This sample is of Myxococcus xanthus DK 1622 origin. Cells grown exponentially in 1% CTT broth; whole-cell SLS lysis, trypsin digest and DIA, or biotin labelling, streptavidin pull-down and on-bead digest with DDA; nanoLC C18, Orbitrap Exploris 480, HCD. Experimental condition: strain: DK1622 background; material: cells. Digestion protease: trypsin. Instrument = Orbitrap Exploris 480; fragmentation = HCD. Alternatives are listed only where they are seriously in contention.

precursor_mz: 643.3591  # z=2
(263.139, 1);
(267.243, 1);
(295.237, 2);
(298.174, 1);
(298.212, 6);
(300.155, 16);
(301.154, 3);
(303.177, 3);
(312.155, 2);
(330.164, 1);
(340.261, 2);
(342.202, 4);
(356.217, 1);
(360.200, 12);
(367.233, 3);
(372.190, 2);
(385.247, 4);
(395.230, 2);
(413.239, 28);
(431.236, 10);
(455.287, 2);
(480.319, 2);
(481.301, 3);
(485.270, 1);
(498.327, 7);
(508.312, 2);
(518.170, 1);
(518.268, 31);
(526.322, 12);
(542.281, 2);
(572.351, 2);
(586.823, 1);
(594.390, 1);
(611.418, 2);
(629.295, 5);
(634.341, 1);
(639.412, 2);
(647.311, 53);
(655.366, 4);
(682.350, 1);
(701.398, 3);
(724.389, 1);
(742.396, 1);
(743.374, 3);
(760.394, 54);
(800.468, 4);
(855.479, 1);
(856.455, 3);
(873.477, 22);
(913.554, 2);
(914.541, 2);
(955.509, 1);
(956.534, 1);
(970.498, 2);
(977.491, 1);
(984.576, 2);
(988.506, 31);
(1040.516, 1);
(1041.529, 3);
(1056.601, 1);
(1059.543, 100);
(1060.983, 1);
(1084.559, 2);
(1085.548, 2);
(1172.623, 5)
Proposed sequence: LIADLLESAGAGR
Posterior probability: 0.99
Alternatives: -
PTMs: none; Error: -0.1 ppm; Matched intensity: 88%; Backbone bonds with an ion: 10 of 12; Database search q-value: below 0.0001; Species: Myxococcus xanthus; Order not shown by the fragments: A11-R13
Peaks accounted for:
| m/z | ion |
|---|---|
| 1059.543 | y11 |
| 760.394 | y8 |
| 647.311 | y7 |
| 988.506 | y10 |
| 518.268 | y6 |
| 413.239 | b4 |
| 873.477 | y9 |
| 300.155 | internal IAD |
| 360.200 | y4 |
| 526.322 | b5 |
| 431.236 | y5 |
| 498.327 | a5 |
| 298.212 | b3 |
| 629.295 | y7-H2O |
| 1172.623 | y12 |
| 342.202 | internal DLL |
| 385.247 | a4 |
| 1041.529 | y11-H2O |
| 856.455 | y9-NH3 |
| 303.177 | y3 |
| 743.374 | y8-NH3 |
| 639.412 | b6 |
| 372.190 | y8-NH3++ |
| 508.312 | b5-H2O |
| 395.230 | b4-H2O |
| 312.155 | internal LES-H2O |
| 970.498 | y10-H2O |
| 855.479 | b8 |
| 356.217 | internal LLE |
| 330.164 | internal LES |